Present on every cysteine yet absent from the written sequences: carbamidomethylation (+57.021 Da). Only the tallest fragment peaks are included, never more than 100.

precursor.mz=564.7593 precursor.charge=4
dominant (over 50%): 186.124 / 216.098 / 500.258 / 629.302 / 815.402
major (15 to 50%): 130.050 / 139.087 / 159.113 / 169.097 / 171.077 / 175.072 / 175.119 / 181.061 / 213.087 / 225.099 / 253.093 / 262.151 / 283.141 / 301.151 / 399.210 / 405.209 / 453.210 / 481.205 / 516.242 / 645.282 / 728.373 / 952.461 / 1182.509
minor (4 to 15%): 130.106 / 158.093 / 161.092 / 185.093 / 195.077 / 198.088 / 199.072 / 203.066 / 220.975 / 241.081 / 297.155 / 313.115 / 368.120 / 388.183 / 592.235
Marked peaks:
y1: 175.119
y2: 262.151
y3: 399.210
y4: 500.258
y5: 629.302
y6: 728.373
y7: 815.402
y8: 952.461
y10: 1182.509
b2: 186.124
b3: 301.151
b4: 388.183
b5: 516.242
b6: 645.282
y1-NH3: 158.093
b2-NH3: 169.097
b3-H2O: 283.141
int DS-CO: 175.072
int SQ-H2O: 198.088
int DS: 203.066
int SQ: 216.098
int HS: 225.099
int DH: 253.093
int DDH: 368.120
int HSVE: 453.210
int LDDH: 481.205
Top candidate: GKDSQETSQLDDHSVETHSR
How sure: secure
Elemental formula: C89H142N30O39 | Precursor error: +1.3 ppm | Intensity explained: 78% | Bonds covered: 14 of 19 | Protein: Secreted phosphoprotein 1 (SPP1, F7AYC1) | Protein's organism: Equus caballus | Precursor neutral mass: 2255.008 Da | Stretches of unproven order: G1-K2, T7-L10

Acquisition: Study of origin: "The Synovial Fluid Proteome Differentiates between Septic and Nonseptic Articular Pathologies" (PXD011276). The sample is from Equus caballus. Recorded for this sample: material: synovial fluid; health: healthy; collection: post mortem, abattoir; extract: ProteoMiner low-abundance protein enrichment, on-bead tryptic digest. The protease used was trypsin. MS instrument: Q Exactive.